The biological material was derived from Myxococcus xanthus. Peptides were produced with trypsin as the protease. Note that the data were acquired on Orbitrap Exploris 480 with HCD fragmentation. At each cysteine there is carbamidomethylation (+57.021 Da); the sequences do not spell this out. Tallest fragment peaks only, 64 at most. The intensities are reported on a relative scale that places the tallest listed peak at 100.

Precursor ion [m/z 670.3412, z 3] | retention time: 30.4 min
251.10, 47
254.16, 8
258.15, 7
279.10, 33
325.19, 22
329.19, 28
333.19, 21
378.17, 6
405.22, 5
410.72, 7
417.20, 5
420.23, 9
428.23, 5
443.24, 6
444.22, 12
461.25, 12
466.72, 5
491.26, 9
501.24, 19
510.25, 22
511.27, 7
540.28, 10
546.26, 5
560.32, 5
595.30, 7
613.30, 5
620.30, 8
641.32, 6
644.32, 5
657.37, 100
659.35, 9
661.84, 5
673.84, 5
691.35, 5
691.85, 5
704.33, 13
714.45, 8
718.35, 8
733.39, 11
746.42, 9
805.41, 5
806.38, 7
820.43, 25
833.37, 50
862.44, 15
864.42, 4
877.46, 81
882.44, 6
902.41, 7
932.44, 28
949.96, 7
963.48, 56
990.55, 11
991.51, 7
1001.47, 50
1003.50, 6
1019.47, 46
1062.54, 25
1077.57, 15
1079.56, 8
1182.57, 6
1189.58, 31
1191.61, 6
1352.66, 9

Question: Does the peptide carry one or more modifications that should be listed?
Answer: None to report.

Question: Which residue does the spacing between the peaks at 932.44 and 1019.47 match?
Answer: The peaks are 87.03 apart, matching serine (S) with residue mass 87.03.

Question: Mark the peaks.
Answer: 333.19 = y2 | 461.25 = y3 | 560.32 = y4 | 657.37 = y5 | 329.19 = y5++ | 820.43 = y6 | 410.72 = y6++ | 877.46 = y7 | 990.55 = y8 | 1077.57 = y9 | 428.23 = b4 | 704.33 = b6 | 833.37 = b7 | 417.20 = b7++ | 932.44 = b8 | 466.72 = b8++ | 1019.47 = b9 | 510.25 = b9++ | 1189.58 = b11 | 595.30 = b11++ | 1352.66 = b12 | 443.24 = y3-H2O | 444.22 = y3-NH3 | 1001.47 = b9-H2O | 501.24 = b9-H2O++ | 258.15 = internal SLG | 325.19 = internal PVQ | 511.27 = internal PVQW

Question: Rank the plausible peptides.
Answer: DGVRFEEVSLGYPVQWK (99%)

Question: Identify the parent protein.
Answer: Putative phosphoesterase (Q8VQC7), residues 240 to 256 (shared; other genes: 1).